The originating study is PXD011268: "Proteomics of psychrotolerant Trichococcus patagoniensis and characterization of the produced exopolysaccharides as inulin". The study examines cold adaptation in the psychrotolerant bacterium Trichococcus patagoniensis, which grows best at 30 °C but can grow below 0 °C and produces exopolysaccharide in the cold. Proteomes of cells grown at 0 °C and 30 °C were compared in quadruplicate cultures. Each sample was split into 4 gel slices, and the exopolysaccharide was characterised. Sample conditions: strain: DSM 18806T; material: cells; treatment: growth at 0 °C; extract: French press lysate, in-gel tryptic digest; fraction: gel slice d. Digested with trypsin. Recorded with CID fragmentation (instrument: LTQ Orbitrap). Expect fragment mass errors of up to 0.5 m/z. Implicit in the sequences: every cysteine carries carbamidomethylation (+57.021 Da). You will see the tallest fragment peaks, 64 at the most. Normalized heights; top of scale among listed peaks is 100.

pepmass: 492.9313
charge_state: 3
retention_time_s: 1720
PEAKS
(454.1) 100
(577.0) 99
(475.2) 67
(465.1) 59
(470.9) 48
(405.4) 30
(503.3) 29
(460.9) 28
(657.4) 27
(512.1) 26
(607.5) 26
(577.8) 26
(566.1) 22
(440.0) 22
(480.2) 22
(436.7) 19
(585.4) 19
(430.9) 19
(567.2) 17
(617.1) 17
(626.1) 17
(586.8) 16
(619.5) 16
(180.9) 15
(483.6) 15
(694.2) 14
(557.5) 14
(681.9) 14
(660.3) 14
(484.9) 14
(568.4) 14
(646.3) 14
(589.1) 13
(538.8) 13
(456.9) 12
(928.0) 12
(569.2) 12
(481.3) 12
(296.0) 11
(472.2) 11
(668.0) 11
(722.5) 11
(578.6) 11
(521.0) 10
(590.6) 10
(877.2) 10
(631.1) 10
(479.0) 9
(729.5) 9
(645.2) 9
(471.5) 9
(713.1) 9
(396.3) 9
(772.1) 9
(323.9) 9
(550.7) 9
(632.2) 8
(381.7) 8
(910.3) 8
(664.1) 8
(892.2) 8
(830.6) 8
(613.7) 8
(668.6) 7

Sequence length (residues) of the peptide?
12 residues in total.

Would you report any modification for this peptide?
No modifications to list.

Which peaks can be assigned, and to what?
454.1 y4; 521.0 y9 2+; 577.0 y10 2+; 323.9 b2; 566.1 b4; 694.2 b5; 405.4 b6 2+; 910.3 b7; 892.2 b7-H2O; 296.0 a2

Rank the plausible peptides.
{"YCLEKDTLPLPK": "99%"}

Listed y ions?
y4, y9 and y10.

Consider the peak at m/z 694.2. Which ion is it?
The ion b5 accounts for m/z 694.2: the first 5 residues (YCLEK), charge 1+.

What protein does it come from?
Diketogulonate reductase-like aldo/keto reductase (C8U37_103127, A0A2T5IPI7), residues 227 to 238.